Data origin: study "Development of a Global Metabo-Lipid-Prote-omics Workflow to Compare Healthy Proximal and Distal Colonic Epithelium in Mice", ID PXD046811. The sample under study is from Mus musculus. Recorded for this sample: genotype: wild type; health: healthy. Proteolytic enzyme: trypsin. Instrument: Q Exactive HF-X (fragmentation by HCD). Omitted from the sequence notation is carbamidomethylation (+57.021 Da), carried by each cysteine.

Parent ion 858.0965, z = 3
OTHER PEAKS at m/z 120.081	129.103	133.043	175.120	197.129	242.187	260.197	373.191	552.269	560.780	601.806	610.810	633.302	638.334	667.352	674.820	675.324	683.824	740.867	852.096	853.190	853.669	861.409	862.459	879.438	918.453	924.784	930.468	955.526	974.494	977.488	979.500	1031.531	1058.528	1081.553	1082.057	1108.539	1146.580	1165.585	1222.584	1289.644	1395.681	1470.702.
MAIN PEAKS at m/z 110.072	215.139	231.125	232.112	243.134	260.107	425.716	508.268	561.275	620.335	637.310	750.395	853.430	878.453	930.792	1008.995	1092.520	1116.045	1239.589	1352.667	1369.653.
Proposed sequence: EIVN(deam)VGHSFHVIFDDSSNQSVLK (near certain, 98%)
Modified residues: deamidation on N4
Bond coverage: 11 of 22
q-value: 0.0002
Protein: Carbonic anhydrase 1 (Ca1, P13634)
Explained peaks: 215.139 a2, 110.072 H immonium, 243.134 b2, 1239.589 y11, 561.275 b10++, 1008.995 y18++, 1092.520 y10, 1352.667 y12, 1116.045 y20++, 610.810 b11++, 129.103 y1-H2O, 1165.585 y21++, 977.488 y9, 552.269 b10-H2O++, 862.459 y8, 260.197 y2, 601.806 b11-H2O++, 852.096 parent-H2O+++, 667.352 b12++, 1058.528 y19++, 242.187 y2-H2O, 120.081 F immonium